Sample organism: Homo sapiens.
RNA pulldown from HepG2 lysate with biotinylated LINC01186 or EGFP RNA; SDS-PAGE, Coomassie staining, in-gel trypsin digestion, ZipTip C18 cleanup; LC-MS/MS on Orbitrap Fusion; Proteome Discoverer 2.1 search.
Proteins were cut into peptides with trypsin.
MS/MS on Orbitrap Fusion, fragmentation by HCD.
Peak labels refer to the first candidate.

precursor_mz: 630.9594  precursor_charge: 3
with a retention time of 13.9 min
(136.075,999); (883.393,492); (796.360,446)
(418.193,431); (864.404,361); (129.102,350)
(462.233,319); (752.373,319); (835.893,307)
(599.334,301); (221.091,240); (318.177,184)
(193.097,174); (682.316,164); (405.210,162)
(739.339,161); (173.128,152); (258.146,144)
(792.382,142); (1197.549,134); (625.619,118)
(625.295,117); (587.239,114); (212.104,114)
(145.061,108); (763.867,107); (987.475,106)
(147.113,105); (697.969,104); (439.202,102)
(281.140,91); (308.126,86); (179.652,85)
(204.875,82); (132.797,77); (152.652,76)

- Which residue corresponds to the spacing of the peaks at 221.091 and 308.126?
  The residue matching the gap of 87.035 is serine (S), residue mass 87.032.

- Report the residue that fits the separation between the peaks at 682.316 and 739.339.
  The match is glycine (G): gap 57.023, residue mass 57.021.

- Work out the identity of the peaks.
  147.113: y1 +K
318.177: y4 +GGG
405.210: y5 +S
462.233: y6 +G
625.295: y7 +Y
682.316: y8 +G
739.339: y9 +G
796.360: y10 +G
883.393: y11 +S
1197.549: y15
763.867: y19++
792.382: y20++ +G
835.893: y21++ +S
864.404: y22++ +G
221.091: b2 +YG
308.126: b3 +S
129.102: y1-H2O
193.097: a2
145.061: int GS
258.146: int GSI
136.075: imm(Y)

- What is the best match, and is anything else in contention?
  YGSGGGSKGGSISGGGYGSGGGK, 0.99

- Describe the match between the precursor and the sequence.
  Theoretical m/z 630.9574; mass error +3.2 ppm.

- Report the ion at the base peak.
  Ion imm(Y) is the peak at m/z 136.075: the immonium ion of tyrosine.